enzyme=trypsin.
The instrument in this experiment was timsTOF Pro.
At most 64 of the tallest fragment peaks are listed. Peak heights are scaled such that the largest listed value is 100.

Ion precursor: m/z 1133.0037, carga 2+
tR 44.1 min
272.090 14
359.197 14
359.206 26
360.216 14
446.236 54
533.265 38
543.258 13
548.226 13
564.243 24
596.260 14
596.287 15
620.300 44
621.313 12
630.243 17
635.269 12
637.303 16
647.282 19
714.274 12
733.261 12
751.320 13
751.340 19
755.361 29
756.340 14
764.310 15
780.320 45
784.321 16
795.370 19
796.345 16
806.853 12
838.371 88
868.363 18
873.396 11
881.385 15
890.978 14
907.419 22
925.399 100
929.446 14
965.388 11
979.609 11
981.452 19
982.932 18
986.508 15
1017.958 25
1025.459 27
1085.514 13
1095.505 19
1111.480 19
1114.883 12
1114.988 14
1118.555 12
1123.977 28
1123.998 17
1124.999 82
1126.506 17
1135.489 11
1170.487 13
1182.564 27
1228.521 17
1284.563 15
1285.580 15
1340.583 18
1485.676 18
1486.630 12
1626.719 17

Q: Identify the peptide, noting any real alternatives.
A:
1. SQSFNTDTTTSGISSMSSSPSR (0.99)

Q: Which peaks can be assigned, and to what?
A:
359.206 y3
446.236 y4
533.265 y5
620.300 y6
751.340 y7
838.371 y8
925.399 y9
1095.505 y11
1182.564 y12
1485.676 y15
1025.459 y20++
564.243 b5
780.320 b7
1170.487 b11
1340.583 b13
647.282 b6-H2O
965.388 b9-NH3
1123.998 precursor-H2O++

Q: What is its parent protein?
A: Rapamycin-insensitive companion of mTOR (RICTOR, Q6R327), residues 1217 to 1238.